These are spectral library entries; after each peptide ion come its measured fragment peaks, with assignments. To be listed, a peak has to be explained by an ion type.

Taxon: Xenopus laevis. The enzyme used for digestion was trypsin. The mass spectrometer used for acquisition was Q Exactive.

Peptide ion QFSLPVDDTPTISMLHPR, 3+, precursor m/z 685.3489
158.092 215 y1-NH3+
175.119 999 y1+
248.139 245 a2+
259.110 258 b2-NH3+
272.172 756 y2+
276.133 234 b2+
345.155 317 b3-H2O+
409.232 259 y3+
458.239 259 b4-H2O+
522.317 296 y4+
740.387 693 y6+
853.473 316 y7+
1051.573 761 y9+
Estimated probability: 99%